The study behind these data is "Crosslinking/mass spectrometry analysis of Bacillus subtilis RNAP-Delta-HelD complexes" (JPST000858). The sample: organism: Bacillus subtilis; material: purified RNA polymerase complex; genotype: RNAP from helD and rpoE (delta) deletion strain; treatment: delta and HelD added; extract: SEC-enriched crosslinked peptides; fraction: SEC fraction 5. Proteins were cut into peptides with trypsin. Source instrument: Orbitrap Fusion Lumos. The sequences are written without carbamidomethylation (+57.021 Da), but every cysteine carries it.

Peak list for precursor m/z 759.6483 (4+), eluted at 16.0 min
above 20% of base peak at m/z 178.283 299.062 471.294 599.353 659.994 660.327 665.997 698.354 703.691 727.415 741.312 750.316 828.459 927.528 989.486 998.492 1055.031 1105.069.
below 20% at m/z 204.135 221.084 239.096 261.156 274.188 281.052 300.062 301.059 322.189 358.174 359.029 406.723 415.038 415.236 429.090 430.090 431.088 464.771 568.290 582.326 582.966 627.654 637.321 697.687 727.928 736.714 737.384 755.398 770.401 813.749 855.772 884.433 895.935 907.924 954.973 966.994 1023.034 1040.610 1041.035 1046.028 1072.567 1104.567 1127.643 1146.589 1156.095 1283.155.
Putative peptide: LAHM[+15.9949]VDDKLHARSTGPYSLVTQQPLGGK (0.90)
Calculated mass: 3034.5658 Da; Explained intensity: 57%; Bonds covered: 11 of 27; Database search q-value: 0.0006; Neutral mass: 3034.564 Da
Interpreted peaks:
| m/z | ion |
|---|---|
| 204.14 | y2 |
| 261.16 | y3 |
| 322.19 | b3 |
| 358.17 | int(TQQ) |
| 471.29 | y5 |
| 568.29 | b5 |
| 582.33 | y6-NH3 |
| 599.35 | y6 |
| 666.00 | b18 3+ |
| 703.69 | b19 3+ |
| 727.42 | y7 |
| 736.71 | b20 3+ |
| 755.40 | prec-NH3 4+ |
| 770.40 | b21 3+ |
| 828.46 | y8 |
| 855.77 | b23 3+ |
| 927.53 | y9 |
| 954.97 | b17 2+ |
| 989.49 | b18-H2O 2+ |
| 998.49 | b18 2+ |
| 1040.61 | y10 |
| 1046.03 | b19-H2O 2+ |
| 1055.03 | b19 2+ |
| 1104.57 | b20 2+ |
| 1105.07 | b20 2+ M+1 |
| 1127.64 | y11 |
| 1283.16 | b23 2+ |